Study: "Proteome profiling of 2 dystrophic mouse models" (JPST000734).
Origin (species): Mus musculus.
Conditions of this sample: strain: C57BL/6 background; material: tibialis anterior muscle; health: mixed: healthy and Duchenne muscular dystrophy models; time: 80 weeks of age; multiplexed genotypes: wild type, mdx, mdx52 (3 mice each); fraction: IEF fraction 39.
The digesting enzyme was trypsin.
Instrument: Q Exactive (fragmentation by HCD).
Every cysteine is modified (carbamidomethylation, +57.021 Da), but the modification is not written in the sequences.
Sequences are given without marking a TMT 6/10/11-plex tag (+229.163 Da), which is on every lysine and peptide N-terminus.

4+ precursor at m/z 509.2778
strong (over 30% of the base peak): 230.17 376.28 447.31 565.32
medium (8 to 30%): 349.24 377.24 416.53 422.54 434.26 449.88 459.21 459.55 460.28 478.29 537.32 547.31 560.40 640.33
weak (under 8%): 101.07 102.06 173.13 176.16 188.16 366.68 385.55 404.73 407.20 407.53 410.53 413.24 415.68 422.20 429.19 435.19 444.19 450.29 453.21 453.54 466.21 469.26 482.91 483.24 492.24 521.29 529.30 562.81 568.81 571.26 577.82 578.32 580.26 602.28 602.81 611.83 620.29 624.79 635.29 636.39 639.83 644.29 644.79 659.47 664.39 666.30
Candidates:
1) FTSVTDSLEQVLAK with a calcium ion in place of two protons (+37.947 Da) (unlocalised), probability 0.90
Protein's organism: Mus musculus
Measured neutral mass: 2033.082 Da
Labelled peaks: 376.28 -> y1, 447.31 -> y2, 560.40 -> y3, 659.47 -> y4, 577.82 -> y8^2, 377.24 -> b1, 478.29 -> b2, 565.32 -> b3, 664.39 -> b4, 568.81 -> y8-H2O^2, 460.28 -> b2-H2O, 547.31 -> b3-H2O, 349.24 -> a1, 450.29 -> a2, 537.32 -> a3, 636.39 -> a4, 101.07 -> immonium Q, 230.17 -> tag ion, 578.32 -> y8^2 iso1